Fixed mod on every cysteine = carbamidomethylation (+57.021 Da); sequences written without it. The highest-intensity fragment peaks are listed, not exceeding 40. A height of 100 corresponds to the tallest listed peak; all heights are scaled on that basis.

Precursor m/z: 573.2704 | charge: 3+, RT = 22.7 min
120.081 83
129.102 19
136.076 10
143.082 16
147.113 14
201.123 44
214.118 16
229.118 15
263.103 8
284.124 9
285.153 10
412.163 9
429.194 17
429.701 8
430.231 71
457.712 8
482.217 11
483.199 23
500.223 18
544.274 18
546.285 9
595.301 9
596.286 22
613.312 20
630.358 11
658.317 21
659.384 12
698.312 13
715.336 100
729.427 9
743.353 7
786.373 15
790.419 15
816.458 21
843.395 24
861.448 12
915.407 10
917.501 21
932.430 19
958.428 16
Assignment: QYHALFDGAGNNPGEK (confidence 99%)
Elemental formula: C75H108N22O25 | Precursor error: +2.2 ppm | Bond coverage: 11 of 15 | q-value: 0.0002 | Precursor neutral mass: 1716.789 Da | Residues the ladder does not order: Q1-H3, P13-E15
Peak annotations:
immonium F: 120.08
y1-H2O: 129.10
immonium Y: 136.08
y1: 147.11
int. FD: 263.10
int. PGE: 284.12
b3-NH3: 412.16
b3: 429.19
y4: 430.23
b8-H2O++: 457.71
b4-H2O: 482.22
b4-NH3: 483.20
b4: 500.22
y5: 544.27
b5-H2O: 595.30
b5-NH3: 596.29
b5: 613.31
y6: 658.32
y7-NH3: 698.31
y7: 715.34
b6-NH3: 743.35
y8: 786.37
y9: 843.40
b8-NH3: 915.41
b8: 932.43
y10: 958.43
Another precursor seems to contribute: DLTSVQNLQK [z=2] - b2 229.12, y5 630.36, y6 729.43, y7 816.46, y8 917.50

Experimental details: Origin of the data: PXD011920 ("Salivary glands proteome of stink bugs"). Comparative proteomics of salivary glands from two phytophagous stink bugs, the invasive brown marmorated stink bug and the native southern green stink bug, to characterise salivary proteins potentially involved in plant-insect interactions. Salivary glands were dissected from mature females of each species and analysed by LC-MS/MS. Conditions of this sample: material: salivary glands (mature females); extract: soluble protein, trypsin digest. Enzyme used for proteolysis: trypsin. Instrument for these spectra: Q Exactive Plus.